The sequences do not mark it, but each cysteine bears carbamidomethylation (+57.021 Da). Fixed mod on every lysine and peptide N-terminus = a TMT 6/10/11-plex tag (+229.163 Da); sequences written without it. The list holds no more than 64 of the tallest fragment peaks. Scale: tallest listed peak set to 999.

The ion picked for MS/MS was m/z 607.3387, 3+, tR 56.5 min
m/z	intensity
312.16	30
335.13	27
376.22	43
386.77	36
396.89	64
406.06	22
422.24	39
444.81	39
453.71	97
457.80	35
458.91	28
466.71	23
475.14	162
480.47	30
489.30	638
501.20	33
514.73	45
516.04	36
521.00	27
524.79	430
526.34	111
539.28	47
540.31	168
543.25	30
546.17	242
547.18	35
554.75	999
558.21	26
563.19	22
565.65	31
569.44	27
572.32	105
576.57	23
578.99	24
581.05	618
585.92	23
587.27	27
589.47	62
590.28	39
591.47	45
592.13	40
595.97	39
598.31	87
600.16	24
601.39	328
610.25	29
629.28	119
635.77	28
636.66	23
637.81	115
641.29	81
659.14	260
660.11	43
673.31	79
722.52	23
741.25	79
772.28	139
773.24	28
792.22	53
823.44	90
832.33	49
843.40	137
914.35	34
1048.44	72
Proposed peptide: SAIAGYNAALLAYHR (almost certain, 99%)
Monoisotopic mass: 1818.9944 Da
Precursor mass error: -0.0 ppm
Explained intensity: 61%
Bonds covered: 11 of 14
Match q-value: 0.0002
Termini: one end was not made by the enzyme
Order not fixed by the main ion series: S1-I3, A4-G5
Marked peaks:
- 312.16: y2
- 422.24: y7++
- 453.71: b7++
- 457.80: y8++
- 475.14: y3
- 489.30: b8++
- 501.20: b3
- 514.73: y9++
- 524.79: b9++
- 546.17: y4
- 547.18: y4 isotope
- 572.32: b4 or b10-H2O++
- 581.05: b10++
- 601.39: parent-H2O+++
- 629.28: b5
- 637.81: b11++
- 641.29: y5-H2O
- 659.14: y5
- 660.11: y5 isotope
- 673.31: b12++
- 772.28: y6
- 773.24: y6 isotope
- 823.44: b14++
- 843.40: y7
- 914.35: y8
- 1048.44: b9

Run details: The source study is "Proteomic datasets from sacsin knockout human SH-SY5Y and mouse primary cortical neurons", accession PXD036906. The material is from Mus musculus. Digested with trypsin. Ion dissociation was performed by CID. Fragment tolerance: 0.5 m/z.